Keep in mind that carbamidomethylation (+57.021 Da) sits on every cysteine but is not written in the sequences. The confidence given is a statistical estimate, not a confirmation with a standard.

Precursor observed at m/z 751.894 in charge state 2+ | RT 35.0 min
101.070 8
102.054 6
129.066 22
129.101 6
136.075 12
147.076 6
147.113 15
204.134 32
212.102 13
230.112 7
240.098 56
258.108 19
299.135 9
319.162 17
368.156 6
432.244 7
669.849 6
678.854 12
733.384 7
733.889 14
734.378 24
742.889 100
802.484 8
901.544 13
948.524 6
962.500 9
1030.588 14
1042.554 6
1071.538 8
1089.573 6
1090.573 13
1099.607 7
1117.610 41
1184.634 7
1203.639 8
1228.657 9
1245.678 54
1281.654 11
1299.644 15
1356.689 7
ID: (ac)-SQQSEVTRILDGK [confident, 99%]
Chemical formula: C62H107N19O24 | Theoretical neutral mass: 1501.7736 Da | From protein: SH3 domain-binding glutamic acid-rich-like protein 3 (SH3BGRL3, Q9H299) | Neutral mass: 1501.773 Da | Stretches of unproven order: S1-Q2, T7-I9
Annotation:
147.11,y1 +K
204.13,y2 +G
319.16,y3 +D
432.24,y4 +L
802.48,y7 +TRI
901.54,y8 +V
1030.59,y9 +E
1117.61,y10 +S
1245.68,y11 +Q
258.11,b2 +(ac)-SQ
1071.54,b9
1184.63,b10 +L
1299.64,b11 +D
1356.69,b12 +G
129.10,y1-H2O
1099.61,y10-H2O
1228.66,y11-NH3
240.10,b2-H2O
368.16,b3-H2O
1281.65,b11-H2O
102.05,a1
230.11,a2
742.89,precursor-H2O^2
101.07,imm. Q

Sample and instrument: The sample analysed here came from Homo sapiens. Digestion protease: trypsin. Tandem mass spectra were obtained by HCD.